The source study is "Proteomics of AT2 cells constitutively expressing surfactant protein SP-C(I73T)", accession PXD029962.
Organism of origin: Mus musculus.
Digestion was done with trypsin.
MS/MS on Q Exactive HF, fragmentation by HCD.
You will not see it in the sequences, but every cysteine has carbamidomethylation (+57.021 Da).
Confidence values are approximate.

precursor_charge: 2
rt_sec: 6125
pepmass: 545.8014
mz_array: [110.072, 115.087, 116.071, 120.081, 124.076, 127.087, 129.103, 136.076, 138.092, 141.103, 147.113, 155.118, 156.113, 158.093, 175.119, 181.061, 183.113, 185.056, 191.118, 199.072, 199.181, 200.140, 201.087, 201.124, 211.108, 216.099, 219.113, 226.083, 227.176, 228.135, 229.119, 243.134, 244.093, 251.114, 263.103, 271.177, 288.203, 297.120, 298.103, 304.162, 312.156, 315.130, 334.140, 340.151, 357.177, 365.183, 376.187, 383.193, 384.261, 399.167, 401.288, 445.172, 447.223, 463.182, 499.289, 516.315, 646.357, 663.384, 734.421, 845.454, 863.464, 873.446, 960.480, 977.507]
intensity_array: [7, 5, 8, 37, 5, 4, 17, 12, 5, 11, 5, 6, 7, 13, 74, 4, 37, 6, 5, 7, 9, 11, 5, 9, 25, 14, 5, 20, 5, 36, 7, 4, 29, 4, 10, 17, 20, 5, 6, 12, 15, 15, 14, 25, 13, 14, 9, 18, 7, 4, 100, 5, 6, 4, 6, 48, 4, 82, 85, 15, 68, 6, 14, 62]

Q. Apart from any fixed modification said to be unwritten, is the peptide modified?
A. None to report.

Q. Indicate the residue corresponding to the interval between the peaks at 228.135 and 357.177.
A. The gap equals 129.042 and corresponds to glutamate (E), which has a residue mass of 129.043.

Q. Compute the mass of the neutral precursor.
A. The calculation (m/z − 1.00728) × 2 returns 1089.588 Da.

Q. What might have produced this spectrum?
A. INEAFDLLR
P(correct): 99%

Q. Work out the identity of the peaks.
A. 120.081 is Imm-F | 158.093 is y1-NH3 | 175.119 is y1 | 191.118 is internal-AF-CO | 199.181 is internal-LL-CO | 200.140 is a2 | 201.087 is internal-EA | 201.124 is internal-DL-CO | 211.108 is b2-NH3 | 216.099 is internal-NE-CO | 219.113 is internal-AF | 226.083 is internal-NE-H2O | 227.176 is internal-LL | 228.135 is b2 | 229.119 is internal-DL | 244.093 is internal-NE | 263.103 is internal-FD | 271.177 is y2-NH3 | 288.203 is y2 | 297.120 is internal-NEA-H2O | 315.130 is internal-NEA | 334.140 is internal-AFD | 340.151 is b3-NH3 | 357.177 is b3 | 376.187 is internal-FDL | 384.261 is y3-NH3 | 401.288 is y3 | 447.223 is internal-AFDL | 463.182 is internal-EAFD | 499.289 is y4-NH3 | 516.315 is y4 | 646.357 is y5-NH3 | 663.384 is y5 | 734.421 is y6 | 845.454 is y7-H2O | 863.464 is y7 | 960.480 is y8-NH3 | 977.507 is y8

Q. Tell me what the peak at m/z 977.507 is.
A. At m/z 977.507 the ion is y8, which denotes the last 8 residues (NEAFDLLR), charge 1+.

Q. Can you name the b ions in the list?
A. b2 and b3.

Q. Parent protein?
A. Alcohol dehydrogenase 1 (Adh1, P00329), residues 356 to 364.

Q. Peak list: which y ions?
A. y1, y2, y3, y4, y5, y6, y7 and y8.